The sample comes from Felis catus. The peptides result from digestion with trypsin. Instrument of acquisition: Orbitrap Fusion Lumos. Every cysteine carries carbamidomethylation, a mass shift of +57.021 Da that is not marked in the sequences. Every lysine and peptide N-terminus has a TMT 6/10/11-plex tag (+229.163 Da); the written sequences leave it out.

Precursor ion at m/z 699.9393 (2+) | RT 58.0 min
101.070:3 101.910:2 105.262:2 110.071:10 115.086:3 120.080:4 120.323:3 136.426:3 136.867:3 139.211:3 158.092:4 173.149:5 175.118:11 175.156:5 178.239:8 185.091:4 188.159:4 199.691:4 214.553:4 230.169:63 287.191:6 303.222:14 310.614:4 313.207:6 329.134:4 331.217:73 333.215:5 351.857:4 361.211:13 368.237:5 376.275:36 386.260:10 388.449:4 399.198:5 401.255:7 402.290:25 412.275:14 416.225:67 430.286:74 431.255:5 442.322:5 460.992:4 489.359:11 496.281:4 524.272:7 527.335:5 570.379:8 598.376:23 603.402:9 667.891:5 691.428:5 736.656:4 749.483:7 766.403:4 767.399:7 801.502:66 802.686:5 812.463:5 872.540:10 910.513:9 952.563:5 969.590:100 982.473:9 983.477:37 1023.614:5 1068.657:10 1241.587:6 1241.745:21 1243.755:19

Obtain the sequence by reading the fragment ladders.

Charge 2+ and m/z 699.9393 put the neutral mass of the precursor at 1397.864 Da.

The y ions, taken from the C-terminus, build up from water plus a proton (19.018):
y1 376.275: +357.257 = K(+229.16)
y2 489.359: +113.084 = L/I
y3 603.402: +114.043 = N
y5 801.502: +198.100 = a mass that would fit P + T
y6 872.540: +71.038 = A
y7 969.590: +97.050 = P
y8 1068.657: +99.067 = V
Subtract the last y ion from the whole peptide (MH+): 330.21 = T with the terminal +229.16

b ions, from the N-terminus, starting at a proton (1.007):
b1 331.217: +330.210 = T with the terminal +229.16
b2 430.286: +99.069 = V
b3 527.335: +97.049 = P
b4 598.376: +71.041 = A
b? 910.513: +312.137 = a gap of unknown composition
MH+ - H2O - last b ion: 470.35 = a mass that would fit K(+229.16) + L/I

Sequence with mass gaps: TVPA{198.100}NLK. Any L could be I.

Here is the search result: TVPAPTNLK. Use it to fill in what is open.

The gap of 198.100 is PT, calculated 198.100.
Calculated mass 1397.865 Da; observed 1397.864 Da.

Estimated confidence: 99%
Marked peaks: tag ion (230.169), a1 (303.222), b1 (331.217), y1 (376.275), y5^2 (401.255), a2 (402.290), b2-H2O (412.275), b2 (430.286), y2 (489.359), b3 (527.335), a4 (570.379), b4 (598.376), y3 (603.402), parent-NH3^2 (691.428), y5 (801.502), y6 (872.540), b7 (910.513), y7-NH3 (952.563), y7 (969.590), y8 (1068.657)